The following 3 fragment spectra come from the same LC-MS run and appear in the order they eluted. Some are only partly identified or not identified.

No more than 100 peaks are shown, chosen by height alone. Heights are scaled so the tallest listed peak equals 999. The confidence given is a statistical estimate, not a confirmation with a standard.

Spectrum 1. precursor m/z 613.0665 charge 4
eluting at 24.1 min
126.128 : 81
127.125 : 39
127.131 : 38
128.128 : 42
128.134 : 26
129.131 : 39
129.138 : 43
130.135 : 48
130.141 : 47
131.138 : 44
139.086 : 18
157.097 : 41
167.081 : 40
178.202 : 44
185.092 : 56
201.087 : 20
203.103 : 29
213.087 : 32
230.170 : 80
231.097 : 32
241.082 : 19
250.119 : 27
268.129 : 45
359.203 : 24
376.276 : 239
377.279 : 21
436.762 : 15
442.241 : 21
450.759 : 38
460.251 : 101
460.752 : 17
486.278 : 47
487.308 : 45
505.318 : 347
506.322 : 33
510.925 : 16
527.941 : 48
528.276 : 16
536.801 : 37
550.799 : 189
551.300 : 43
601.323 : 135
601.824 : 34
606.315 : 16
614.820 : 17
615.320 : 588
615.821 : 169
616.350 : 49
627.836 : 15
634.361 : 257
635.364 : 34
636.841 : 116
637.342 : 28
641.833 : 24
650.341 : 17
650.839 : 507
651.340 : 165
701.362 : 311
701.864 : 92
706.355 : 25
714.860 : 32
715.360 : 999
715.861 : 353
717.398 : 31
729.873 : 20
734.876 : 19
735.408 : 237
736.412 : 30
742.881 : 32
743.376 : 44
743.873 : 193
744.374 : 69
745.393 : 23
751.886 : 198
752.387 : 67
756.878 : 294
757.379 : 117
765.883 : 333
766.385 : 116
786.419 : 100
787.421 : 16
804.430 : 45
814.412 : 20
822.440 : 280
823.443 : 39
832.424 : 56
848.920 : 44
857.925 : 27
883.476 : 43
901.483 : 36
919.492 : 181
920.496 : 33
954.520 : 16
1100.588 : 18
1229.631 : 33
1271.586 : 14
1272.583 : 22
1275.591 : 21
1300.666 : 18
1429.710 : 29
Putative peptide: (tmt)-KREQEAEEAETPSTEEK(tmt) - very strong
Bonds covered: 12 of 16 | Observed mass: 2448.237 Da
Annotated peaks: b10++ (715.360) | b8++ (615.320) | b9++ (650.839) | b10++ 13C (715.861) | y2 (505.318) | b11++ (765.883) | b11-H2O++ (756.878) | y5 (822.440) | y3 (634.361) | y1 (376.276) | y4 (735.408) | b7++ (550.799) | y6 (919.492) | b8++ 13C (615.821) | b9++ 13C (651.340) | b11-H2O++ 13C (757.379) | b11++ 13C (766.385) | y6++ (460.251) | reporter ion (126.128) | whole tag (230.170) | int PS (185.092) | y3-H2O (616.350) | reporter ion (130.135) | b6++ (486.278) | reporter ion (130.141) | y2-H2O (487.308) | y5-H2O (804.430) | reporter ion (131.138) | b13-H2O++ (848.920) | b5-NH3 (883.476) | b7++ 13C (551.300) | reporter ion (129.138) | reporter ion (128.128) | int PS-CO (157.097) | int PS-H2O (167.081) | reporter ion (129.131) | y5 13C (823.443) | reporter ion (127.125) | b5++ (450.759) | reporter ion (127.131) | y6-H2O (901.483) | y3 13C (635.364) | y2 13C (506.322) | b8 (1229.631) | y6 13C (920.496) | int ET-H2O (213.087) | int ET (231.097) | y4-H2O (717.398) | y4 13C (736.412) | int ET-CO (203.103) | b10 (1429.710) | b13++ (857.925) | reporter ion (128.134) | b10-H2O++ (706.355) | b9-H2O++ (641.833) | y4-H2O++ (359.203) | y1 13C (377.279) | b5-NH3++ (442.241) | int EA (201.087) | b12++ (814.412) | b9 (1300.666) | b7 (1100.588) | y6++ 13C (460.752) | b6-NH3 (954.520) | b11+++ (510.925) | b8-H2O++ (606.315)

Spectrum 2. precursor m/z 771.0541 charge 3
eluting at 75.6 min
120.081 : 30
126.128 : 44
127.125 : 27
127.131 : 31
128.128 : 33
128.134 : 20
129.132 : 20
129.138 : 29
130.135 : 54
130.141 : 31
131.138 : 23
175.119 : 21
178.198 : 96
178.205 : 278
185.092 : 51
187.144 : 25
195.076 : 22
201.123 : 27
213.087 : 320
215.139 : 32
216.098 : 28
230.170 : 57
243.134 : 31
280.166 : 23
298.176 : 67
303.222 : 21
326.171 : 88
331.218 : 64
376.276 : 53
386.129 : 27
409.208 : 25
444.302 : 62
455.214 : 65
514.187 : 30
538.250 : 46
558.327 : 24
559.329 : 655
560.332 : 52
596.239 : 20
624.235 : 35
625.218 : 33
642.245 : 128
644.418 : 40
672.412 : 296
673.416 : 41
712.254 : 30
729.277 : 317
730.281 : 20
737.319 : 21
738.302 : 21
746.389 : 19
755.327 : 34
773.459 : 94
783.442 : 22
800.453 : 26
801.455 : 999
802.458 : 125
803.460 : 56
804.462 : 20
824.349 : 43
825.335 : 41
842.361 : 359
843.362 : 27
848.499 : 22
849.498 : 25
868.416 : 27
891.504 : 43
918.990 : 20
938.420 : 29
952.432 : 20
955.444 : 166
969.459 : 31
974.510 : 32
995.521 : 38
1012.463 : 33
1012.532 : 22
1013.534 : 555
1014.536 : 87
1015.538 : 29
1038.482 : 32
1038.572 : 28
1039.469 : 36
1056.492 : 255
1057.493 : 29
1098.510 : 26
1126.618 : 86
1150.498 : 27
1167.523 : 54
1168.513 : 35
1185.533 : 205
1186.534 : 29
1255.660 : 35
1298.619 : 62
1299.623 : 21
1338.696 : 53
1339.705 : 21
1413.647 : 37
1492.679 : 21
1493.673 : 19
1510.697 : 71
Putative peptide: unknown
Observed mass: 2310.140 Da

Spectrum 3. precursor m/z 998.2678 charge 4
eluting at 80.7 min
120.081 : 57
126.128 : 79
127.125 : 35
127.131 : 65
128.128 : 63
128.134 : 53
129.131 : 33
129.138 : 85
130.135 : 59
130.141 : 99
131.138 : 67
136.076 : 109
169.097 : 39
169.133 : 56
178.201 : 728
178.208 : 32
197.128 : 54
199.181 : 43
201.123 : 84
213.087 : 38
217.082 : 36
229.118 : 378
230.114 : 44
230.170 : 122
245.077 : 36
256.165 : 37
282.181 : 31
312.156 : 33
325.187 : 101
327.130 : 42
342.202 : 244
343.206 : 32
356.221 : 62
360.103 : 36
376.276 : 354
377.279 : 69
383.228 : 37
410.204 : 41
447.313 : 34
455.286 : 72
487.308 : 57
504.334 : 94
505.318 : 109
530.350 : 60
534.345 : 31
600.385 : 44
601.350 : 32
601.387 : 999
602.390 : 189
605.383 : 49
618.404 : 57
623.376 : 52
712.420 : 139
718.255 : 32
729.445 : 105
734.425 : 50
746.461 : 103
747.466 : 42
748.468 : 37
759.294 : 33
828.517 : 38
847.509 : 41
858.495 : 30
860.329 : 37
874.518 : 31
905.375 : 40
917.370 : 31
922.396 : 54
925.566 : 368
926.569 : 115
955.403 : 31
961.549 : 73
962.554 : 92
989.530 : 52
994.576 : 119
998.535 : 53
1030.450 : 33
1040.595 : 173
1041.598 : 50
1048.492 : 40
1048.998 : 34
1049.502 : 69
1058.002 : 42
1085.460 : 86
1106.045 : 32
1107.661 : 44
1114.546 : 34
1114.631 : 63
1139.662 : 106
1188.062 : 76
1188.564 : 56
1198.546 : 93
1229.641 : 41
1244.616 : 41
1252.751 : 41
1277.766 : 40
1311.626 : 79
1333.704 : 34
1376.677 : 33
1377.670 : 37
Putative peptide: VELLPALTDNYM(ox)YLIIDEDTQEAAIVDPVQPQK(tmt) - very strong
Bonds covered: 15 of 32 | Observed mass: 3989.042 Da
Annotated peaks: y3 (601.387) | b2 (229.118) | y6 (925.566) | y1 (376.276) | b3 (342.202) | y3 13C (602.390) | y7 (1040.595) | y4-NH3 (712.420) | whole tag (230.170) | y6 13C (926.569) | imm(Y) (136.076) | y8 (1139.662) | y4 (729.445) | int PVQ (325.187) | reporter ion (130.141) | y2 (504.334) | reporter ion (129.138) | a2 (201.123) | reporter ion (126.128) | b4 (455.286) | y1 13C (377.279) | reporter ion (131.138) | reporter ion (127.131) | reporter ion (128.128) | int ELL (356.221) | reporter ion (130.135) | y2-NH3 (487.308) | int PV-CO (169.133) | int PV (197.128) | reporter ion (128.134) | b6 (623.376) | y7 13C (1041.598) | int TQ (230.114) | b11 (1229.641) | y9 (1252.751) | int PA (169.097) | y5 (828.517) | int DP (213.087) | int PALT (383.228) | int AAI (256.165) | b12 13C (1377.670) | int DED (360.103) | int TD (217.082) | int DE (245.077) | reporter ion (127.125) | b12 (1376.677) | reporter ion (129.131) | int VDP (312.156) | b3 13C (343.206) | int LPA (282.181)

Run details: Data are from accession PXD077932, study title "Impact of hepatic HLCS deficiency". The analysed material came from Mus musculus. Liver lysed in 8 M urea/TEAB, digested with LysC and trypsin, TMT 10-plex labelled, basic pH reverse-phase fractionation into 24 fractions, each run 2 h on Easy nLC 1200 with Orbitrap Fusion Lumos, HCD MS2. Sample conditions: run type: fraction series; material: liver; genotype: Hlcs floxed; time: 24 h fasted; tmt mix: eGFP-injected control and iCre-injected Hlcs liver knockout; fraction: 15. The peptides result from digestion with trypsin. Instrument and fragmentation method: Orbitrap Fusion Lumos, HCD.